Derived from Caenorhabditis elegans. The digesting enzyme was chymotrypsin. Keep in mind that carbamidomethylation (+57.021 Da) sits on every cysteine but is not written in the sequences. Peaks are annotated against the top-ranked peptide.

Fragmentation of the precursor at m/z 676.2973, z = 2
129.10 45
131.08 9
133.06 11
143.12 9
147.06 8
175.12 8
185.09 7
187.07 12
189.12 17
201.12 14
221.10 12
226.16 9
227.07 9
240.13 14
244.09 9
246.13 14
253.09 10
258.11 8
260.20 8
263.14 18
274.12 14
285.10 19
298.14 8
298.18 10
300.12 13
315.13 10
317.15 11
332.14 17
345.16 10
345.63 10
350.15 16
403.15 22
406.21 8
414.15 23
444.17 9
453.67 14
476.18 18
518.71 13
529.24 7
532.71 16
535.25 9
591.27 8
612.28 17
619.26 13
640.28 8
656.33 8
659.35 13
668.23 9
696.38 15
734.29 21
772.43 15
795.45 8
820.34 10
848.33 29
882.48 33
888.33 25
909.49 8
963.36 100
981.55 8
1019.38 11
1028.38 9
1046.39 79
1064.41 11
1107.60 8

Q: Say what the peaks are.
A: 189.12 [y2 +GL], 619.26 [b6], 734.29 [b7 +D], 848.33 [b8 +N], 963.36 [b9 +D], 1064.41 [b10 +T], 532.71 [b10^2], 1046.39 [b10-H2O], 131.08 [a2], 591.27 [a6], 820.34 [a8]

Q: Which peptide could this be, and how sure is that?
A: SAHDAHDNDTVGL
Estimated probability: 0.99

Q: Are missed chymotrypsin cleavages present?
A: Missed sites: 0.

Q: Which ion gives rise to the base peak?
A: The m/z 963.36 peak is b9, meaning the first 9 residues (SAHDAHDND), charge 1+.